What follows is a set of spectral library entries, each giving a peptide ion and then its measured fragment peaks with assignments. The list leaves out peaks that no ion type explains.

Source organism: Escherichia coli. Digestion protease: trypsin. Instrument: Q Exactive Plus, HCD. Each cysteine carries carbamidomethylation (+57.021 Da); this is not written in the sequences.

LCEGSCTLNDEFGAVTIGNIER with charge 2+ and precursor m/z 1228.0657
[175.119, 161] y1
[274.122, 108] b2
[290.081, 61] internal CE
[304.163, 110] y2
[347.102, 34] internal CEG
[403.165, 35] b3
[417.248, 78] y3
[434.133, 29] internal CEGS
[519.222, 22] a5
[531.288, 103] y4
[547.219, 35] b5
[588.310, 999] y5
[701.394, 290] y6
[790.283, 31] b7-H2O
[802.440, 899] y7
[901.512, 316] y8
[921.384, 33] b8
[972.540, 135] y9
[1029.567, 492] y10
[1176.639, 308] y11
[1261.480, 24] b11-H2O
[1262.465, 31] b11-NH3
[1287.676, 29] y12-H2O
[1305.679, 218] y12
[1420.708, 202] y13
[1426.548, 28] b12
[1517.725, 29] y14-NH3
[1534.749, 451] y14
[1554.631, 30] b14
[1647.832, 183] y15
[1748.889, 179] y16
[2052.953, 26] y19
Conf.: 99%

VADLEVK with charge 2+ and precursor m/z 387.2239
[72.081, 27] V immonium
[84.045, 15] E-H2O immonium
[84.081, 78] K-NH3 immonium
[86.097, 999] L/I immonium
[129.102, 143] y1-H2O
[130.086, 66] y1-NH3
[143.118, 151] a2
[147.113, 210] y1
[171.113, 12] b2
[201.124, 37] internal DL-CO
[229.119, 38] internal DL
[244.658, 13] y4++
[258.143, 97] a3
[286.139, 82] b3
[342.201, 65] internal LEV
[375.224, 175] y3
[399.224, 15] b4
[488.308, 333] y4
Conf.: 90%

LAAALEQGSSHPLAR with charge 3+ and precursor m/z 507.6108
[110.072, 261] H immonium
[115.087, 131] internal AA-CO
[143.082, 149] internal AA
[157.134, 999] a2
[175.119, 333] y1
[185.129, 947] b2
[211.146, 127] internal PL
[214.119, 170] internal AAA
[215.139, 187] internal LE-CO
[243.136, 142] internal LE
[256.165, 485] b3
[299.210, 118] a4
[327.204, 176] b4
[412.722, 134] y8++
[456.294, 861] y4
[467.745, 230] y9-H2O++
[468.239, 374] y9-NH3++
[476.756, 133] y9++
[532.267, 385] y10-H2O++
[541.273, 257] y10++
[593.350, 154] y5
[597.815, 282] y11++
[633.333, 212] y12++
[668.854, 241] y13++
[680.381, 171] y6
[767.413, 169] y7
[824.437, 591] y8
[952.494, 429] y9
[1081.539, 251] y10
Conf.: 99%

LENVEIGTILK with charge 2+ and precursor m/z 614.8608
[86.097, 999] L/I immonium
[87.056, 89] N immonium
[102.055, 92] E immonium
[129.103, 128] y1-H2O
[130.086, 46] y1-NH3
[147.113, 116] y1
[186.124, 155] internal NV-CO
[214.118, 88] internal NV
[215.139, 566] a2
[243.134, 410] b2
[244.092, 78] internal EN
[260.197, 88] y2
[343.161, 80] internal ENV
[357.177, 216] b3
[474.328, 48] y4
[531.349, 189] y5
[644.434, 262] y6
[755.468, 87] y7-H2O
[773.477, 379] y7
[872.545, 147] y8
[986.588, 360] y9
Conf.: 99%

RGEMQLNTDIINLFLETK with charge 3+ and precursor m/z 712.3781
[147.112, 176] y1
[200.138, 152] internal LN-CO
[216.097, 156] internal NT
[228.133, 407] internal LN
[229.117, 72] internal DI
[248.159, 325] y2
[261.157, 88] internal LF
[359.191, 227] y3-H2O
[377.203, 211] y3
[456.717, 144] b8-H2O++
[465.726, 204] b8++
[474.214, 211] b4
[490.285, 370] y4
[514.234, 248] b9-H2O++
[602.269, 863] b5
[637.357, 503] y5
[687.356, 192] a6
[715.352, 513] b6
[749.888, 180] b13++
[750.446, 284] y6
[829.399, 327] b7
[864.482, 748] y7
[977.565, 823] y8
[1028.442, 157] b9-NH3
[1045.470, 999] b9
[1090.649, 183] y9
[1158.557, 451] b10
[1205.672, 262] y10
Conf.: 99%